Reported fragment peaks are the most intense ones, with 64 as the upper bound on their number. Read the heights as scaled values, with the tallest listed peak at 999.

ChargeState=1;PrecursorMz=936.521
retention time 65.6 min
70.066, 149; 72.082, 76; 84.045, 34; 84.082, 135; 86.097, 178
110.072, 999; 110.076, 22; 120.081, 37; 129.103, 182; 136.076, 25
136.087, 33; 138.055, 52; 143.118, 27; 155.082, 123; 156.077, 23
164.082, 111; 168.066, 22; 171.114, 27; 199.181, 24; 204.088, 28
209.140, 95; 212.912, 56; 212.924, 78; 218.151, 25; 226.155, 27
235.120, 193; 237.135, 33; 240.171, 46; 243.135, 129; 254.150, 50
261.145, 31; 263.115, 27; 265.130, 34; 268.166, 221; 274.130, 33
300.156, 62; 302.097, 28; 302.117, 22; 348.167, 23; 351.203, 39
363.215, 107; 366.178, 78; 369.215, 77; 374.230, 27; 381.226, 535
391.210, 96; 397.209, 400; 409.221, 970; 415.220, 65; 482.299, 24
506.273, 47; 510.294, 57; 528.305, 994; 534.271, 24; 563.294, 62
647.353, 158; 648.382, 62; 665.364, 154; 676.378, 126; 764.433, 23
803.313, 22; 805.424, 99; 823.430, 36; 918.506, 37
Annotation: 261.145 y2+ +EL; 374.230 y3+ +L; 528.305 y5+ +PG; 665.364 y6+ +H; 764.433 y7+ +V; 409.221 b4+; 506.273 b5+ +P; 563.294 b6+ +G; 676.378 b7+ +L; 805.424 b8+ +E; 243.135 y2-H2O+; 510.294 y5-H2O+; 647.353 y6-H2O+; 391.210 b4-H2O+; 381.226 a4+; 648.382 a7+; 918.506 p-H2O+; 143.118 int. GL-CO; 155.082 int. PG; 171.114 int. GL; 209.140 int. VH-CO; 235.120 int. HP; 237.135 int. VH; 268.166 int. PGL; 300.156 int. GLE; 397.209 int. PGLE; 70.066 immonium P; 72.082 immonium V; 84.045 immonium E-H2O; 86.097 immonium L/I; 110.072 immonium H
Best candidate: ATVHPGLEL, 0.99
Molecular formula: C42H69N11O13; Calculated monoisotopic mass: 935.5076 Da; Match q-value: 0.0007

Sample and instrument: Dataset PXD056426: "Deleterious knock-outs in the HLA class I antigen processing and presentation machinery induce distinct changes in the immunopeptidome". Sample species: Homo sapiens. Sample details: strain: HAP1; material: cultured cells; extract: HLA class I immunopeptides (W6/32 immunoprecipitation). Digestion: none; peptides measured without protease treatment. Acquisition details: instrument Q Exactive HF, fragmentation HCD.